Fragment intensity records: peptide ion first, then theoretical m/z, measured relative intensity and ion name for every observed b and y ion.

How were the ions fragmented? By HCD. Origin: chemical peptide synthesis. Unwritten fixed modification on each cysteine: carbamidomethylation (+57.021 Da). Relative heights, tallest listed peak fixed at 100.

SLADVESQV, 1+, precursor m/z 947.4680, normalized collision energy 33
  201.123	76 b2
  246.145	20 y2
  272.160	23 b3
  333.177	11 y3
  387.187	100 b4
  486.256	30 b5
  615.298	11 b6

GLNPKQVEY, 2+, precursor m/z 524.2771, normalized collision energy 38
  171.113	29 b2
  182.081	100 y1
  285.156	19 b3
  311.124	3 y2
  319.685	1 b6++
  382.203	5 y6++
  382.208	5 b4
  510.303	8 b5
  538.251	2 y4
  638.362	43 b6
  666.346	5 y5
  737.430	17 b7
  763.398	12 y6
  866.473	5 b8
  877.441	1 y7

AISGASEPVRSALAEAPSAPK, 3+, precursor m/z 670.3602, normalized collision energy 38
  147.113	15 y1
  185.128	30 b2
  244.166	100 y2
  250.147	1 y5++
  272.160	4 b3
  315.203	14 y3
  329.182	1 b4
  400.219	1 b5
  402.235	3 y4
  442.248	1 y9++
  484.762	1 b10++
  499.287	26 y5
  528.278	1 b11++
  563.796	3 b12++
  570.325	11 y6
  599.333	1 y12++
  697.394	13 y14++
  699.367	4 y7
  761.915	2 y15++
  770.404	4 y8
  805.431	8 y16++
  840.949	3 y17++
  869.460	6 y18++
  883.488	2 y9
  912.976	22 y19++
  954.525	1 y10
  968.516	1 b10
  1041.557	2 y11
  1055.548	3 b11
  1126.585	4 b12
  1393.780	1 y14
  1439.749	1 b15
  1510.786	3 b16

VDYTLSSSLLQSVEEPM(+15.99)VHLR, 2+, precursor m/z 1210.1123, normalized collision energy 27
  175.119	27 y1
  288.203	12 y2
  425.262	35 y3
  768.419	100 y6
  897.461	58 y7
  914.467	37 y16++
  966.478	13 b9
  971.009	10 y17++
  1021.533	14 y18++
  1026.504	62 y8
  1066.514	9 b19++
  1079.562	27 b10
  1103.065	42 y19++
  1125.572	37 y9
  1212.604	97 y10
  1340.663	56 y11
  1453.747	43 y12
  1566.831	11 y13
  1740.895	14 y15
  1827.927	25 y16

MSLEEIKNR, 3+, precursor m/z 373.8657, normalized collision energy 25
  175.119	3 y1
  209.132	1 y3++
  219.080	4 b2
  265.674	6 y4++
  289.162	6 y2
  330.195	3 y5++
  394.717	20 y6++
  417.257	13 y3
  451.259	27 y7++
  494.775	100 y8++
  530.341	9 y4
  590.249	1 b5
  659.383	16 y5
  788.426	22 y6

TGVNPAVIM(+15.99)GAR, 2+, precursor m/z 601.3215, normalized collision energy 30
  159.076	14 b2
  175.119	3 y1
  258.145	24 b3
  303.178	5 y3
  367.205	1 y7++
  372.188	20 b4
  415.731	39 y8++
  450.213	10 y4
  469.241	1 b5
  472.753	15 y9++
  540.278	1 b6
  563.297	27 y5
  639.346	2 b7
  662.365	21 y6
  733.403	14 y7
  830.455	100 y8
  899.466	1 b9
  944.498	27 y9
  1043.567	1 y10

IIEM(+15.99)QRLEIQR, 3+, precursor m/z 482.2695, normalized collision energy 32
  175.119	8 y1
  227.175	8 b2
  303.178	2 y2
  356.218	1 b3
  394.210	1 b6++
  407.748	2 y6++
  416.262	6 y3
  471.778	6 y7++
  545.295	16 y8++
  545.304	16 y4
  609.817	100 y9++
  658.388	5 y5
  666.359	59 y10++
  1029.540	1 b8

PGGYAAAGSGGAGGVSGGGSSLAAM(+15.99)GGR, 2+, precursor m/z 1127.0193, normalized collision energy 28
  155.081	4 b2
  175.119	7 y1
  212.103	15 b3
  232.140	7 y2
  289.162	38 y3
  375.166	51 b4
  436.197	27 y4
  446.203	86 b5
  507.234	38 y5
  517.241	100 b6
  578.271	46 y6
  588.278	92 b7
  645.299	26 b8
  691.356	12 y7
  704.336	6 y17++
  732.331	26 b9
  761.357	3 y19++
  778.388	14 y8
  789.353	12 b10
  833.384	4 y21++
  846.374	14 b11
  865.420	9 y9
  868.903	8 y22++
  904.421	13 y23++
  917.411	40 b12
  922.441	15 y10
  939.940	5 y24++
  974.433	9 b13
  979.463	18 y11
  1021.471	8 y25++
  1031.454	11 b14
  1036.484	46 y12
  1049.982	14 y26++
  1078.493	7 y27++
  1123.516	97 y13
  1130.522	42 b15
  1217.555	17 b16
  1222.584	15 y14
  1274.576	7 b17
  1279.606	26 y15
  1331.597	6 b18
  1336.627	61 y16
  1407.665	20 y17
  1464.686	24 y18
  1475.651	6 b20
  1521.707	49 y19
  1608.740	23 y20
  1665.761	70 y21
  1675.767	9 b22
  1736.798	44 y22
  1746.804	9 b23
  1807.835	25 y23
  1878.872	7 y24

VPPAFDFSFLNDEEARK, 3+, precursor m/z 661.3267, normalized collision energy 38
  147.113	4 y1
  197.128	29 b2
  303.214	7 y2
  365.218	1 b4
  374.185	5 y6++
  374.251	36 y3
  487.749	4 y8++
  503.294	26 y4
  561.283	2 y9++
  604.799	1 y10++
  632.336	52 y5
  678.333	4 y11++
  735.847	2 y12++
  747.363	39 y6
  774.382	2 b7
  809.381	5 y13++
  844.899	2 y14++
  861.406	100 y7
  861.414	100 b8
  893.426	6 y15++
  941.952	1 y16++
  974.490	43 y8
  1008.483	2 b9
  1121.559	25 y9
  1121.567	25 b10
  1208.591	32 y10
  1355.659	20 y11
  1470.686	11 y12
  1617.754	5 y13
  1688.792	2 y14

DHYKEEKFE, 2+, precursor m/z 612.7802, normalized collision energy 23
  148.060	22 y1
  253.093	52 b2
  295.129	34 y2
  416.156	19 b3
  423.224	8 y3
  465.719	20 b7++
  539.254	100 b8++
  544.251	5 b4
  552.266	5 y4
  555.267	82 y8++
  673.294	8 b5
  681.309	8 y5
  802.337	9 b6
  809.404	16 y6
  930.432	22 b7
  972.467	34 y7
  1077.500	3 b8

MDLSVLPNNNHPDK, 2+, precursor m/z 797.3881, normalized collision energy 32
  147.113	4 y1
  247.075	30 b2
  359.193	13 y3
  360.159	16 b3
  447.191	9 b4
  468.220	9 y8++
  496.251	4 y4
  524.762	6 y9++
  546.259	7 b5
  610.294	3 y5
  617.812	2 y11++
  724.335	4 b13++
  724.337	4 y6
  756.396	2 b7
  838.380	5 y7
  935.433	100 y8
  1048.517	42 y9
  1147.585	10 y10
  1234.617	15 y11
  1347.702	2 y12

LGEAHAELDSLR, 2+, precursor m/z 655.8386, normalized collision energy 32
  171.113	12 b2
  175.119	31 y1
  300.155	19 b3
  371.193	4 b4
  375.235	36 y3
  470.746	72 y8++
  490.262	12 y4
  506.265	35 y9++
  508.251	21 b5
  570.786	10 y10++
  579.289	16 b6
  599.297	42 y11++
  603.346	18 y5
  708.331	3 b7
  732.389	46 y6
  803.426	100 y7
  936.442	13 b9
  940.485	46 y8
  1011.522	14 y9
  1197.586	3 y11

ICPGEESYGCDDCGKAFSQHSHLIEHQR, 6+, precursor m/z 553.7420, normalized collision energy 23
  147.417	2 y3+++
  175.119	5 y1
  274.122	30 b2
  386.204	3 y9+++
  398.227	3 y6++
  428.196	9 b4
  440.236	8 y3
  510.273	7 y8++
  530.603	6 y13+++
  557.239	27 b5
  569.279	11 y4
  578.802	10 y9++
  592.308	6 y15+++
  642.831	3 y10++
  645.652	13 y16+++
  682.363	11 y5
  683.994	21 y17+++
  686.281	27 b6
  686.347	15 y11++
  722.336	100 y18+++
  759.882	7 y12++
  773.313	29 b7
  775.680	25 y19+++
  794.687	76 y20+++
  849.041	3 y21+++
  932.506	2 y7

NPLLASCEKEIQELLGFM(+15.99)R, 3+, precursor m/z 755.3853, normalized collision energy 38
  175.119	29 y1
  212.103	67 b2
  325.187	100 b3
  438.271	19 b4
  509.308	9 b5
  526.244	48 y4
  628.321	7 b11++
  639.328	33 y5
  690.371	11 y11++
  752.412	28 y6
  878.424	9 y14++
  881.455	27 y7
  913.942	19 y15++
  970.484	11 y16++
  1009.514	34 y8
  1122.598	21 y9
  1251.640	22 y10
  1255.635	8 b11